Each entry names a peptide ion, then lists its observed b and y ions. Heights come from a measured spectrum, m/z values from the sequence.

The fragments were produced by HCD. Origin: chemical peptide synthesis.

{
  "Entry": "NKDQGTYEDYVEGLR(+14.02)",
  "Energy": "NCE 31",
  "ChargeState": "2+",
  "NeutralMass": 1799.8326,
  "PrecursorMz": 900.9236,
  "data": [[189.1346, 18.0, "y1"], [243.1452, 15.0, "b2"], [358.1721, 38.0, "b3"], [359.2401, 15.0, "y3"], [486.2307, 12.0, "b4"], [488.2827, 15.0, "y4"], [750.4145, 46.0, "y6"], [843.9021, 49.0, "y14^2+"], [865.4414, 22.0, "y7"], [994.4840, 48.0, "y8"], [1157.5474, 63.0, "y9"], [1258.5950, 35.0, "y10"], [1315.6165, 100.0, "y11"], [1443.6750, 55.0, "y12"], [1558.7020, 79.0, "y13"]]
}

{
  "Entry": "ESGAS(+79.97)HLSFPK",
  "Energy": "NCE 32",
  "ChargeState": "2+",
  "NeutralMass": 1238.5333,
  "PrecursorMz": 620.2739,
  "data": [[147.1128, 26.0, "y1"], [244.1656, 100.0, "y2"], [391.2340, 15.0, "y3"], [478.2660, 17.0, "y4"], [512.2366, 3.0, "y9^2+"], [555.7526, 6.0, "y10^2+"], [591.3501, 11.0, "y5"], [728.4090, 7.0, "y6"], [895.4073, 4.0, "y7"], [1023.4659, 4.0, "y9"]]
}

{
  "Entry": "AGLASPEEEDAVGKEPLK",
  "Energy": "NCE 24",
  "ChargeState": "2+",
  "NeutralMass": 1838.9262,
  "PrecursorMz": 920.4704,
  "data": [[147.1128, 5.0, "y1"], [242.1499, 27.0, "b3"], [313.1870, 14.0, "b4"], [357.2496, 32.0, "y3"], [400.2191, 30.0, "b5"], [486.2922, 15.0, "y4"], [614.3872, 2.0, "y5"], [626.3144, 3.0, "b7"], [671.4086, 25.0, "y6"], [720.8644, 91.0, "y13^2+"], [755.3570, 8.0, "b8"], [764.3805, 71.0, "y14^2+"], [770.4771, 7.0, "y7"], [790.8755, 4.0, "b16^2+"], [799.8990, 38.0, "y15^2+"], [841.5142, 16.0, "y8"], [847.4176, 4.0, "b17^2+"], [856.4411, 13.0, "y16^2+"], [884.3996, 4.0, "b9"], [884.9518, 6.0, "y17^2+"], [956.5411, 9.0, "y9"], [999.4266, 9.0, "b10"], [1070.4636, 3.0, "b11"], [1085.5837, 11.0, "y10"], [1169.5321, 11.0, "b12"], [1214.6263, 9.0, "y11"], [1343.6689, 4.0, "y12"], [1354.6486, 4.0, "b14"], [1440.7217, 100.0, "y13"], [1483.6910, 18.0, "b15"], [1527.7537, 28.0, "y14"], [1598.7908, 4.0, "y15"]]
}

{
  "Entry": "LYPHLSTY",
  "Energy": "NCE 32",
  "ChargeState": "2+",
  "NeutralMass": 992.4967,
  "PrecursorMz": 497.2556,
  "data": [[182.0812, 34.0, "y1"], [277.1547, 15.0, "b2"], [283.1288, 18.0, "y2"], [511.2664, 7.0, "b4"], [620.3038, 22.0, "y5"], [624.3504, 6.0, "b5"], [717.3566, 100.0, "y6"], [880.4199, 7.0, "y7"]]
}

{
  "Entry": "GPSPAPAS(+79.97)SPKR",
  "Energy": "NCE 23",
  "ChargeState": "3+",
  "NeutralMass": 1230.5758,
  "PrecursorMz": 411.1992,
  "data": [[155.0815, 39.0, "b2"], [175.1190, 3.0, "y1"], [242.1135, 62.0, "b3"], [339.1663, 1.0, "b4"], [400.2667, 2.0, "y3"], [410.2034, 4.0, "b5"], [411.6971, 47.0, "y7^2+"], [495.7420, 100.0, "y9^2+"], [539.2581, 53.0, "y10^2+"], [654.2971, 1.0, "y5"], [822.3870, 9.0, "y7"], [893.4241, 1.0, "y8"]]
}

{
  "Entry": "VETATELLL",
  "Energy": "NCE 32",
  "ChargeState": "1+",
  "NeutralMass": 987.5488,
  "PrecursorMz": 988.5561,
  "data": [[229.1183, 92.0, "b2"], [245.1860, 22.2, "y2"], [330.1660, 90.5, "b3"], [401.2031, 42.8, "b4"], [502.2508, 42.8, "b5"], [631.2933, 100.0, "b6"], [744.3774, 90.5, "b7"], [857.4615, 15.9, "b8"]]
}

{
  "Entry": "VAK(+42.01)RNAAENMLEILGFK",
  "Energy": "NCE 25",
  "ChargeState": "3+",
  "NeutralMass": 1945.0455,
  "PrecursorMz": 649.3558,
  "data": [[147.1128, 7.0, "y1"], [171.1128, 8.0, "b2"], [341.7034, 17.0, "b6^2+"], [351.2027, 25.0, "y3"], [377.2219, 20.0, "b7^2+"], [410.2524, 6.0, "y7^2+"], [441.7432, 23.0, "b8^2+"], [464.2867, 7.0, "y4"], [475.7726, 4.0, "y8^2+"], [498.7647, 83.0, "b9^2+"], [532.7941, 4.0, "y9^2+"], [564.2849, 80.0, "b10^2+"], [577.3708, 25.0, "y5"], [620.8270, 15.0, "b11^2+"], [682.3995, 6.0, "b6"], [685.3483, 12.0, "b12^2+"], [706.4134, 89.0, "y6"], [753.4366, 22.0, "b7"], [803.4245, 14.0, "y14^2+"], [819.4974, 100.0, "y7"], [882.4792, 22.0, "b8"], [888.4773, 36.0, "y15^2+"], [923.9958, 23.0, "y16^2+"], [950.5380, 31.0, "y8"], [996.5221, 15.0, "b9"], [1064.5809, 40.0, "y9"], [1127.5626, 12.0, "b10"], [1193.6234, 25.0, "y10"], [1264.6606, 5.0, "y11"]]
}

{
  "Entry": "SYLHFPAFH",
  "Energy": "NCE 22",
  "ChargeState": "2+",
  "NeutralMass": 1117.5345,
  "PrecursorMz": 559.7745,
  "data": [[156.0768, 100.0, "y1"], [251.1026, 44.0, "b2"], [303.1452, 17.0, "y2"], [364.1867, 14.0, "b3"], [374.1823, 3.0, "y3"], [378.1848, 80.0, "y6^2+"], [434.7269, 84.0, "y7^2+"], [471.2350, 61.0, "y4"], [501.2456, 55.0, "b4"], [516.2585, 12.0, "y8^2+"], [618.3035, 81.0, "y5"], [648.3140, 68.0, "b5"], [755.3624, 64.0, "y6"], [816.4039, 15.0, "b7"], [868.4464, 25.0, "y7"], [963.4723, 84.0, "b8"]]
}

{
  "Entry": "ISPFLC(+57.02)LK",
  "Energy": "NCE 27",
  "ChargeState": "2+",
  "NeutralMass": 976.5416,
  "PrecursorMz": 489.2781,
  "data": [[147.1128, 2.0, "y1"], [201.1234, 16.0, "b2"], [389.2200, 100.0, "y6^2+"], [420.2275, 3.0, "y3"], [432.7360, 9.0, "y7^2+"], [533.3116, 7.0, "y4"], [680.3800, 10.0, "y5"], [777.4327, 44.0, "y6"], [864.4648, 11.0, "y7"]]
}

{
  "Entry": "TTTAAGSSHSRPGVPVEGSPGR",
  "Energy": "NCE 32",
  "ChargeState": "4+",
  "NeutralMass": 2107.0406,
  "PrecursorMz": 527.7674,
  "data": [[165.1002, 6.0, "y3^2+"], [175.1190, 5.0, "y1"], [203.1026, 34.0, "b2"], [208.6162, 4.0, "y4^2+"], [232.1404, 2.0, "y2"], [329.1932, 15.0, "y3"], [399.7089, 34.0, "y8^2+"], [416.2252, 6.0, "y4"], [473.2467, 44.0, "y5"], [506.9306, 4.0, "y15^3+"], [535.9412, 5.0, "y16^3+"], [554.9484, 14.0, "y17^3+"], [578.6274, 41.0, "y18^3+"], [602.2892, 100.0, "y6"], [606.2918, 6.0, "b13^2+"], [626.3098, 19.0, "b20^3+"], [635.9890, 66.0, "y20^3+"], [647.8467, 21.0, "y13^2+"], [655.8260, 13.0, "b14^2+"], [669.6716, 8.0, "y21^3+"], [701.3577, 17.0, "y7"], [716.3762, 20.0, "y14^2+"], [753.8866, 5.0, "b16^2+"], [759.8922, 15.0, "y15^2+"], [798.4105, 22.0, "y8"], [803.4083, 15.0, "y16^2+"], [831.9189, 31.0, "y17^2+"], [867.4375, 54.0, "y18^2+"], [902.9561, 11.0, "y19^2+"], [1051.5531, 4.0, "y11"]]
}

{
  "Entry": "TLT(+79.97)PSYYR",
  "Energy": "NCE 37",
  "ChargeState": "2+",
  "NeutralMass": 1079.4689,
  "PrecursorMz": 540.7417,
  "data": [[175.1190, 19.0, "y1"], [215.1390, 20.0, "b2"], [338.1823, 10.0, "y2"], [343.1689, 15.0, "y5^2+"], [396.1530, 6.0, "b3"], [501.2456, 12.0, "y3"], [588.2776, 27.0, "y4"], [685.3304, 100.0, "y5"]]
}

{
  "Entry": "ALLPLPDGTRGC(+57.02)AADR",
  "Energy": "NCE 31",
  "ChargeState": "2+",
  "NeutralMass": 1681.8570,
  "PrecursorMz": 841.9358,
  "data": [[175.1190, 51.0, "y1"], [185.1284, 21.0, "b2"], [298.2125, 7.0, "b3"], [395.2653, 8.0, "b4"], [482.2249, 100.0, "y9^2+"], [588.2647, 8.0, "y11^2+"], [649.2722, 6.0, "y6"], [693.3331, 39.0, "y13^2+"], [749.8752, 9.0, "y14^2+"], [963.4425, 8.0, "y9"], [1385.6591, 2.0, "y13"], [1508.7526, 18.0, "b15"]]
}

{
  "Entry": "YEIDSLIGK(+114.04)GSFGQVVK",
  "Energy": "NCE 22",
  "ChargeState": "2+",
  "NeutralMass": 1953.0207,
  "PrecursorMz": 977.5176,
  "data": [[147.1128, 8.0, "y1"], [246.1812, 9.0, "y2"], [293.1132, 11.0, "b2"], [345.2496, 7.0, "y3"], [521.2242, 7.0, "b4"], [530.3297, 9.0, "y5"], [608.2562, 9.0, "b5"], [677.3981, 7.0, "y6"], [717.4092, 8.0, "y13^2+"], [721.3403, 31.0, "b6"], [764.4301, 8.0, "y7"], [774.9227, 14.0, "y14^2+"], [805.3965, 4.0, "b14^2+"], [821.4516, 50.0, "y8"], [831.4647, 32.0, "y15^2+"], [834.4244, 33.0, "b7"], [854.9307, 4.0, "b15^2+"], [891.4458, 8.0, "b8"], [895.9860, 5.0, "y16^2+"], [904.4649, 6.0, "b16^2+"], [1063.5895, 10.0, "y9"], [1120.6110, 100.0, "y10"], [1133.5837, 27.0, "b9"], [1190.6052, 5.0, "b10"], [1233.6949, 32.0, "y11"], [1346.7791, 8.0, "y12"], [1424.7056, 7.0, "b12"], [1433.8110, 6.0, "y13"], [1481.7271, 4.0, "b13"], [1548.8380, 5.0, "y14"], [1609.7856, 4.0, "b14"], [1708.8541, 6.0, "b15"]]
}

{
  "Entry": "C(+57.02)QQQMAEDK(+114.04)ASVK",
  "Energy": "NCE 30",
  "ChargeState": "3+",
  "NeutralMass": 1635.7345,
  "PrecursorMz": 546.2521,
  "data": [[147.1128, 21.0, "y1"], [246.1812, 6.0, "y2"], [289.0965, 26.0, "b2"], [323.6978, 3.0, "y5^2+"], [333.2133, 16.0, "y3"], [381.2112, 8.0, "y6^2+"], [404.2504, 24.0, "y4"], [417.1551, 20.0, "b3"], [445.7325, 4.0, "y7^2+"], [481.2511, 11.0, "y8^2+"], [545.2137, 100.0, "b4"], [610.8006, 2.0, "y10^2+"], [646.3882, 17.0, "y5"], [674.8299, 2.0, "y11^2+"], [676.2542, 32.0, "b5"], [747.2913, 12.0, "b6"], [761.4152, 52.0, "y6"], [876.3339, 2.0, "b7"], [890.4578, 63.0, "y7"], [961.4949, 43.0, "y8"], [991.3608, 3.0, "b8"], [1092.5354, 7.0, "y9"]]
}